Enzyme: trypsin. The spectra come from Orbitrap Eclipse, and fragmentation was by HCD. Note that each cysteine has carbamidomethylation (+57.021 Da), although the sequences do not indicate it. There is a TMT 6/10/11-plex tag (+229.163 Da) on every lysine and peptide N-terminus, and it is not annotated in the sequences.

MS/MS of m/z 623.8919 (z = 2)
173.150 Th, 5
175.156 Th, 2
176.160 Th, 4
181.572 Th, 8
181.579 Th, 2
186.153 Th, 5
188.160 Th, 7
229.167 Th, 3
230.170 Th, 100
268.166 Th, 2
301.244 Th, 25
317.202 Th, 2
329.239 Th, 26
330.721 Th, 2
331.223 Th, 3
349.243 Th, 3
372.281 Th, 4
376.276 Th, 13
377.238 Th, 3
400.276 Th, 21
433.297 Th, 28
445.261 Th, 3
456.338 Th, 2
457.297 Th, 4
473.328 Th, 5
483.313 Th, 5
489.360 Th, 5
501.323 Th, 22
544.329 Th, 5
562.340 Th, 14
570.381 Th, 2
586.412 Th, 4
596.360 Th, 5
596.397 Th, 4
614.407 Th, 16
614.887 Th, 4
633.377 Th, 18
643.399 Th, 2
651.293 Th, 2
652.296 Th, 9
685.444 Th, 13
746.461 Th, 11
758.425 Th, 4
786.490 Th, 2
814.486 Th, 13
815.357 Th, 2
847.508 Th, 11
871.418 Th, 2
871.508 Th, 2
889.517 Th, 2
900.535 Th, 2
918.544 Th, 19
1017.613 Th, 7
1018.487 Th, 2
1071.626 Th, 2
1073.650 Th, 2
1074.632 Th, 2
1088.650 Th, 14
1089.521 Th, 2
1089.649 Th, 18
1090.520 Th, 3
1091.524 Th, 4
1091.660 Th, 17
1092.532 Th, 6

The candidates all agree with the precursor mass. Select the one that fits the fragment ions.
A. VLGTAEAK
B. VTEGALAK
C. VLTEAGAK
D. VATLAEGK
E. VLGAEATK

Option D: VATLAEGK. Matched b and y fragment ions: 4 for A, 4 for B, 4 for C, 14 for D and 5 for E.

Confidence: 0.99
Fragment assignments: 230.170 whole tag, 301.244 a1, 329.239 b1, 372.281 a2, 376.276 y1, 400.276 b2, 433.297 y2, 473.328 a3, 483.313 b3-H2O, 501.323 b3, 544.329 y3-H2O, 562.340 y3, 586.412 a4, 596.397 b4-H2O, 614.407 b4, 614.887 p-H2O^2, 633.377 y4, 685.444 b5, 746.461 y5, 786.490 a6, 814.486 b6, 847.508 y6, 871.508 b7, 900.535 y7-H2O, 918.544 y7